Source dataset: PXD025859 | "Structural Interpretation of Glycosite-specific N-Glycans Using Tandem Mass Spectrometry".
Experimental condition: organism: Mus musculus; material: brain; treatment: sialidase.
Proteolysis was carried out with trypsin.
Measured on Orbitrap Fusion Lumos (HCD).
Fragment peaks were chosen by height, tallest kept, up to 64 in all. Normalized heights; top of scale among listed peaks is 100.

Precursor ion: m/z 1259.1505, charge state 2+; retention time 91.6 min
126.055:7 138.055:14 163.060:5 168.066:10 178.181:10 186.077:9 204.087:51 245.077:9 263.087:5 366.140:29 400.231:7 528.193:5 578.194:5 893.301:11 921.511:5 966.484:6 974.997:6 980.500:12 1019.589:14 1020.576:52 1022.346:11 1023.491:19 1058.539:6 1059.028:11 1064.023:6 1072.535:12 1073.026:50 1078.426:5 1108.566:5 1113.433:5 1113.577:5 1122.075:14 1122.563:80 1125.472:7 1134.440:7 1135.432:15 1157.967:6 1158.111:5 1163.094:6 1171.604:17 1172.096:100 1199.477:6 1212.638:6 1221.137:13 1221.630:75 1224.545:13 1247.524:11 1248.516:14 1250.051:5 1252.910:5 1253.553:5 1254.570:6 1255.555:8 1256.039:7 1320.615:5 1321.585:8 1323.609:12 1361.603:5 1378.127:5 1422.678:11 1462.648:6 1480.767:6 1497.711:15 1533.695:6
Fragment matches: 1497.711 -> y14+, 921.511 -> b9+, 1020.576 -> b10+ +V, 1480.767 -> b14+, 1023.491 -> b19++, 1073.026 -> b20++ +V, 1122.563 -> b21++ +V, 1172.096 -> b22++ +V, 1221.630 -> b23++ +V, 1064.023 -> b20-H2O++, 1163.094 -> b22-H2O++
Best candidate: KGPAPLN(deam)LEVPAYEFTSDDVVVVG [75%]